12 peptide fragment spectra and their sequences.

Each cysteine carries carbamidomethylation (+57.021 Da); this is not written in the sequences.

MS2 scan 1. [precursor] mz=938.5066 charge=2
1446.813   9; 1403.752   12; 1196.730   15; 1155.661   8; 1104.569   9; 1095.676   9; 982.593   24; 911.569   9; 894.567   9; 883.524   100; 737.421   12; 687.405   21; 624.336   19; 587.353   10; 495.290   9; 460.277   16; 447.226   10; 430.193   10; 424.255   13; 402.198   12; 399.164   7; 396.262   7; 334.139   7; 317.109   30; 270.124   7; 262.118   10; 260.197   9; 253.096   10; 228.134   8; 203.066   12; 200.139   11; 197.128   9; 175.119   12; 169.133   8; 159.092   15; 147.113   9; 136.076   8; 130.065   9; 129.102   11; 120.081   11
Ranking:
1) SDNISYTLVPVGGIAELK: 99%
PTMs: none | Observed mass: 1874.999 Da
Assigned peaks: {"129.102": "y1-H2O", "136.076": "imm(Y)", "147.113": "y1", "169.133": "internal-VP-CO", "197.128": "internal-VP", "200.139": "internal-NI-CO", "203.066": "b2", "228.134": "internal-NI", "260.197": "y2", "317.109": "b3", "402.198": "a4", "424.255": "internal-PVGGI", "430.193": "b4", "460.277": "y4", "495.290": "internal-PVGGIA", "687.405": "y7", "883.524": "y9", "982.593": "y10", "1095.676": "y11", "1196.730": "y12", "1446.813": "y14"}

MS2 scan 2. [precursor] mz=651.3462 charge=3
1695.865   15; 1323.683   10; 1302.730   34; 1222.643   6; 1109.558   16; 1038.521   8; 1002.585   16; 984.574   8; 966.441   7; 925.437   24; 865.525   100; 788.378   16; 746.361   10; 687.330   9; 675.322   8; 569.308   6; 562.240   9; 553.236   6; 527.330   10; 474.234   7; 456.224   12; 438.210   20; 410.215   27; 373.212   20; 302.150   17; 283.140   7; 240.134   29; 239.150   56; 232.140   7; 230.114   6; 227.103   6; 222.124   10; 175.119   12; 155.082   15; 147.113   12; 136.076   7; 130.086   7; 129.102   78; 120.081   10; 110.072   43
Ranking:
1) QKPGFATIAIHTGQEPEK: 99%
PTMs: none | Observed mass: 1951.017 Da
Assigned peaks: {"110.072": "imm(H)", "120.081": "b2-H2O^2", "129.102": "y1-H2O", "130.086": "y1-NH3", "147.113": "y1", "239.150": "b2-H2O", "240.134": "b2-NH3", "302.150": "internal-PGF", "373.212": "y3", "474.234": "internal-PGFAT", "687.330": "y6", "788.378": "y7", "925.437": "y8", "1038.521": "y9", "1109.558": "y10", "1222.643": "y11", "1323.683": "y12", "1695.865": "y16"}

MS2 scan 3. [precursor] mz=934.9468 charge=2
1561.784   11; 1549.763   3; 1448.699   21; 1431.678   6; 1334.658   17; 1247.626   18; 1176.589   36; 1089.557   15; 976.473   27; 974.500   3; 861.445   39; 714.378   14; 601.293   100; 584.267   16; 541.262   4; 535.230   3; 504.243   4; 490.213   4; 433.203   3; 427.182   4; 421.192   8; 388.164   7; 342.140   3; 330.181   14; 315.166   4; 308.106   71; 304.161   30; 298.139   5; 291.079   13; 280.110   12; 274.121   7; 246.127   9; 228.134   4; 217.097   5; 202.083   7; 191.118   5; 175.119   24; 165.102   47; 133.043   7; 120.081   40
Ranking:
1) FCINSASLDFIPAEER: 99%
PTMs: only the fixed ones | Observed mass: 1867.879 Da
Assigned peaks: {"120.081": "imm(F)", "133.043": "imm(C(cam))", "175.119": "y1", "202.083": "internal-NS", "228.134": "internal-IN", "246.127": "internal-CI-CO", "274.121": "internal-CI", "280.110": "a2", "298.139": "internal-PAE", "304.161": "y2", "308.106": "b2", "315.166": "internal-INS", "388.164": "internal-CIN", "421.192": "b3", "427.182": "internal-PAEE", "433.203": "y3", "504.243": "y4", "535.230": "b4", "584.267": "y5-NH3", "601.293": "y5", "714.378": "y6", "861.445": "y7", "976.473": "y8", "1089.557": "y9", "1176.589": "y10", "1247.626": "y11", "1334.658": "y12", "1431.678": "y13-NH3", "1448.699": "y13", "1561.784": "y14"}

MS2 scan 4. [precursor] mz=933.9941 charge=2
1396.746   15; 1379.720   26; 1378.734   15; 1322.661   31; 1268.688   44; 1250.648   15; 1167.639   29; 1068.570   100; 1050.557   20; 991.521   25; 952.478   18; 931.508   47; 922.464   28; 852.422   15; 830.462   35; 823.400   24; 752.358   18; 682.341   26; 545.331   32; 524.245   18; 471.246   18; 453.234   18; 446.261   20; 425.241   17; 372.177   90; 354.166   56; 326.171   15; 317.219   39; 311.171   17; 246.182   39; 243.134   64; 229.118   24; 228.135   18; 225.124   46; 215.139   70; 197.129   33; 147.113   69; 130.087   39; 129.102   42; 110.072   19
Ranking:
1) ELEVQTVHTGIDVEAVK: 99%
PTMs: none | Observed mass: 1865.974 Da
Assigned peaks: {"110.072": "imm(H)", "129.102": "y1-H2O", "130.087": "y1-NH3", "147.113": "y1", "215.139": "a2", "225.124": "b2-H2O", "228.135": "internal-VQ", "229.118": "internal-EV", "243.134": "b2", "246.182": "y2", "317.219": "y3", "354.166": "b3-H2O", "372.177": "b3", "446.261": "y4", "453.234": "b4-H2O", "471.246": "b4", "545.331": "y5", "682.341": "b6-H2O", "830.462": "y8", "852.422": "b16-NH3^2", "931.508": "y9", "1050.557": "y10-H2O", "1068.570": "y10", "1167.639": "y11", "1268.688": "y12", "1322.661": "b12", "1378.734": "y13-H2O", "1379.720": "y13-NH3", "1396.746": "y13"}

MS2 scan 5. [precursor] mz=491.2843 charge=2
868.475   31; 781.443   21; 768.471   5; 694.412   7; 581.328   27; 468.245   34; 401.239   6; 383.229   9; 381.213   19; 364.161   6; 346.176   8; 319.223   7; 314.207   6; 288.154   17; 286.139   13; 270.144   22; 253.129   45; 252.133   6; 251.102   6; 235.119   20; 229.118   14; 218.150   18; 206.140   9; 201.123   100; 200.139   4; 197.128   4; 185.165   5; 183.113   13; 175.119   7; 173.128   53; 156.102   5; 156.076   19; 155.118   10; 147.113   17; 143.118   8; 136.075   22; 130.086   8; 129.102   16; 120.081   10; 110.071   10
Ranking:
1) ISSILSYAK: 99%
PTMs: none | Observed mass: 980.554 Da
Assigned peaks: {"129.102": "y1-H2O", "130.086": "y1-NH3", "136.075": "imm(Y)", "147.113": "y1", "173.128": "a2", "183.113": "b2-H2O", "200.139": "y2-H2O", "201.123": "b2", "218.150": "y2", "251.102": "internal-SY", "270.144": "b3-H2O", "288.154": "b3", "314.207": "internal-SIL", "381.213": "y3", "383.229": "b4-H2O", "401.239": "b4", "468.245": "y4", "581.328": "y5", "694.412": "y6", "781.443": "y7", "868.475": "y8"}

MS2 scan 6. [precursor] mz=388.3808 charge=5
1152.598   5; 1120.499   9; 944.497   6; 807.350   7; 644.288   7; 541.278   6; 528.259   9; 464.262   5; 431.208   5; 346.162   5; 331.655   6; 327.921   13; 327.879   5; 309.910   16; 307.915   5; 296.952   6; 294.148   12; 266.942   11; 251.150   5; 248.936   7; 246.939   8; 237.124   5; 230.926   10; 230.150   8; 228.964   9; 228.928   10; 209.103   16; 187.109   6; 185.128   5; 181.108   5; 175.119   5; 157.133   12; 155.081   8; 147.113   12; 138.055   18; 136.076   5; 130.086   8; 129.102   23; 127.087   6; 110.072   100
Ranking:
1) HASQHTYIHM[+15.9949]AHDVM[+15.9949]K: 90%
PTMs: oxidation on M10 and oxidation on M15 | Observed mass: 1936.868 Da
Assigned peaks: {"110.072": "imm(H)", "129.102": "y1-H2O", "130.086": "y1-NH3", "136.076": "imm(Y)", "147.113": "y1", "181.108": "a2", "209.103": "b2", "230.150": "y2-CH4SO", "251.150": "internal-IH", "294.148": "y2", "331.655": "b6^2", "644.288": "b6-H2O", "807.350": "b7-H2O"}

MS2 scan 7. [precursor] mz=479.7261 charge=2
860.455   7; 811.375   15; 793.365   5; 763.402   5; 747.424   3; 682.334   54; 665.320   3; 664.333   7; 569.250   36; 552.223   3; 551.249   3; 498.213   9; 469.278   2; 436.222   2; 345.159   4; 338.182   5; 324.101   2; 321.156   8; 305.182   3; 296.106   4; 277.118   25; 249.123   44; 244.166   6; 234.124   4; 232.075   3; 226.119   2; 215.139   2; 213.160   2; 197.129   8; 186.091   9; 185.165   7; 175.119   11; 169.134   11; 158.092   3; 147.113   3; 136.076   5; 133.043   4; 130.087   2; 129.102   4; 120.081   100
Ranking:
1) FEIACYR: 99%
PTMs: only the fixed ones | Observed mass: 957.438 Da
Assigned peaks: {"120.081": "imm(F)", "133.043": "imm(C(cam))", "136.076": "imm(Y)", "158.092": "y1-NH3", "175.119": "y1", "232.075": "internal-AC", "249.123": "a2", "277.118": "b2", "296.106": "internal-CY-CO", "321.156": "y2-NH3", "324.101": "internal-CY", "338.182": "y2", "345.159": "internal-IAC", "498.213": "y3", "552.223": "y4-NH3", "569.250": "y4", "682.334": "y5", "793.365": "y6-H2O", "811.375": "y6"}

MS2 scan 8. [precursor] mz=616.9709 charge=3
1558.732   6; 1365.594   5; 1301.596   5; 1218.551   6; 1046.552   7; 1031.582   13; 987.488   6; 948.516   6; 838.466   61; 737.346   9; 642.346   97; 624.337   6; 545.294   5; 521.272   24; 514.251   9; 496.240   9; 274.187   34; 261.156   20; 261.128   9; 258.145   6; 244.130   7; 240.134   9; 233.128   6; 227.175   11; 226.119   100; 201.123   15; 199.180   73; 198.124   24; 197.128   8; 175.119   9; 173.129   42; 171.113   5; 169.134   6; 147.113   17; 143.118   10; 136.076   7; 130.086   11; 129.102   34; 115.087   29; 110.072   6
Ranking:
1) LIGSIM[+15.9949]ACHISEPYNK: 99%
PTMs: oxidation on M6 | Observed mass: 1847.891 Da
Assigned peaks: {"110.072": "imm(H)", "129.102": "y1-H2O", "130.086": "y1-NH3", "136.076": "imm(Y)", "147.113": "y1", "199.180": "a2", "227.175": "b2", "240.134": "internal-IGS-H2O", "244.130": "y2-NH3", "258.145": "internal-IGS", "261.156": "y2", "521.272": "y4", "737.346": "y6", "987.488": "y8", "1218.551": "y10", "1301.596": "y11-CH4SO", "1365.594": "y11", "1558.732": "y14-CH4SO"}

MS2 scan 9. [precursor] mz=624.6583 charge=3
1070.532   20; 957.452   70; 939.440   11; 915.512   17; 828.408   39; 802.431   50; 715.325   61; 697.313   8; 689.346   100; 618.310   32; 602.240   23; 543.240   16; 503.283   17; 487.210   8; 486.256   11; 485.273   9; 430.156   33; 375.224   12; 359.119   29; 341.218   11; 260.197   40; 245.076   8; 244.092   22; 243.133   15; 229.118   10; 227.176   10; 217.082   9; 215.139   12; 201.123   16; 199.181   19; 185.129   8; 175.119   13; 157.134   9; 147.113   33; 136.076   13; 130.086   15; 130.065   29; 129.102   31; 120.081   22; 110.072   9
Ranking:
1) KDQDDLLELLADQDIK: 99%
PTMs: none | Observed mass: 1870.953 Da
Assigned peaks: {"129.102": "y1-H2O", "130.086": "y1-NH3", "147.113": "y1", "157.134": "internal-LA-CO", "185.129": "internal-LA", "199.181": "internal-LL-CO", "201.123": "internal-DL-CO", "215.139": "internal-LE-CO", "227.176": "internal-LL", "229.118": "internal-DL", "243.133": "internal-LE", "244.092": "internal-DQ", "260.197": "y2", "359.119": "internal-DQD", "375.224": "y3", "430.156": "internal-ADQD", "485.273": "y4-H2O", "486.256": "y4-NH3", "487.210": "b4", "503.283": "y4", "602.240": "b5", "618.310": "y5", "689.346": "y6", "697.313": "b6-H2O", "715.325": "b6", "802.431": "y7", "828.408": "b7", "915.512": "y8", "939.440": "b8-H2O", "957.452": "b8", "1070.532": "b9"}

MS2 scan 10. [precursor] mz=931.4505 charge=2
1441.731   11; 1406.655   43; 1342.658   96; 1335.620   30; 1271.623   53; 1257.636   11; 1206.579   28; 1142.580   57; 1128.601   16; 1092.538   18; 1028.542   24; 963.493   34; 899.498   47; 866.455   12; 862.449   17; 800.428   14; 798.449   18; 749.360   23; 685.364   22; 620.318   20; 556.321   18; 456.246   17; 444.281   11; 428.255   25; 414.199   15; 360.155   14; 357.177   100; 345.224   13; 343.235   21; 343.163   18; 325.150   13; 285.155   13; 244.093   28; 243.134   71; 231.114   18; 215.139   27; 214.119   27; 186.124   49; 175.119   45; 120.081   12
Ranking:
1) IENVAENETLEQM[+15.9949]AVR: 99%
PTMs: oxidation on M13 | Observed mass: 1860.886 Da
Assigned peaks: {"175.119": "y1", "186.124": "internal-NV-CO", "214.119": "internal-NV", "215.139": "a2", "243.134": "b2", "244.093": "internal-EN", "285.155": "internal-NVA", "325.150": "internal-ENV-H2O", "343.163": "internal-ENV", "345.224": "y3", "357.177": "b3", "414.199": "internal-ENVA", "456.246": "b4", "556.321": "y5-CH4SO", "620.318": "y5", "685.364": "y6-CH4SO", "749.360": "y6", "798.449": "y7-CH4SO", "862.449": "y7", "899.498": "y8-CH4SO", "963.493": "y8", "1028.542": "y9-CH4SO", "1092.538": "y9", "1142.580": "y10-CH4SO", "1206.579": "y10", "1271.623": "y11-CH4SO", "1335.620": "y11", "1342.658": "y12-CH4SO", "1406.655": "y12", "1441.731": "y13-CH4SO"}

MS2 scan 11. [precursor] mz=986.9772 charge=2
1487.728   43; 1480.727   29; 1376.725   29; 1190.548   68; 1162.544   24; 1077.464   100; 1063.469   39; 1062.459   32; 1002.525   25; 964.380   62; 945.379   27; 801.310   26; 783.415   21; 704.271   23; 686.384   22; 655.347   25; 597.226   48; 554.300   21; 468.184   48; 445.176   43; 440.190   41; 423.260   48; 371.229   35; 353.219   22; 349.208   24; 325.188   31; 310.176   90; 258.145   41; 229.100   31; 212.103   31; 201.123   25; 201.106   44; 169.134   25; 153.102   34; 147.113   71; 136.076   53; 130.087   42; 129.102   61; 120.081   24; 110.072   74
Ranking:
1) TNDHEGFYLIQTMLYK: 99%
PTMs: none | Observed mass: 1971.940 Da
Assigned peaks: {"110.072": "imm(H)", "120.081": "imm(F)", "129.102": "y1-H2O", "130.087": "y1-NH3", "136.076": "imm(Y)", "147.113": "y1", "310.176": "y2", "423.260": "y3", "440.190": "a4", "468.184": "b4", "554.300": "y4", "597.226": "b5", "655.347": "y5", "801.310": "b7", "964.380": "b8", "1077.464": "b9", "1190.548": "b10", "1376.725": "y11"}

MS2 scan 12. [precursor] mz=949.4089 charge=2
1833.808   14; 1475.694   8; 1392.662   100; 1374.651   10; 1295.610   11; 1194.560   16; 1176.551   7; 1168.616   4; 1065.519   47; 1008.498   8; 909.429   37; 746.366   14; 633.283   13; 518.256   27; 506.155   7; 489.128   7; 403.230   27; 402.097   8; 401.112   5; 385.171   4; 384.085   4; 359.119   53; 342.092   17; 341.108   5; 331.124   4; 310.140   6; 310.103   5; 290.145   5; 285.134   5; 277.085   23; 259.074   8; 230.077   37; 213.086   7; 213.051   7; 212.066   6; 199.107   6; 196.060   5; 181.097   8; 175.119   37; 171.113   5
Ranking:
1) DNEM[+15.9949]PTEGVYLDDLDR: 99%
PTMs: oxidation on M4 | Observed mass: 1896.803 Da
Assigned peaks: {"171.113": "internal-PT-CO", "175.119": "y1", "181.097": "internal-PT-H2O", "199.107": "internal-PT", "212.066": "b2-H2O", "213.051": "b2-NH3", "230.077": "b2", "259.074": "internal-EM[+15.9949]-H2O", "277.085": "internal-EM[+15.9949]", "290.145": "y2", "331.124": "a3", "341.108": "b3-H2O", "342.092": "b3-NH3", "359.119": "b3", "385.171": "internal-PTEG", "403.230": "y3", "489.128": "b4-NH3", "506.155": "b4", "518.256": "y4", "633.283": "y5", "746.366": "y6", "909.429": "y7", "1008.498": "y8", "1065.519": "y9", "1176.551": "y10-H2O", "1194.560": "y10", "1295.610": "y11", "1374.651": "y12-H2O", "1392.662": "y12", "1475.694": "y13-CH4SO"}

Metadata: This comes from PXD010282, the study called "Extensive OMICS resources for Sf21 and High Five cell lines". The study's record names Spodoptera frugiperda and Trichoplusia ni. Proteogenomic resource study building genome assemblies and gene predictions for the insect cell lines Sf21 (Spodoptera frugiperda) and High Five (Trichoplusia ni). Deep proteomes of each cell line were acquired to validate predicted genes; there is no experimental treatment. For digestion, trypsin was used. Multiply charged fragments may be listed at their singly charged m/z, since the data were charge-deconvoluted.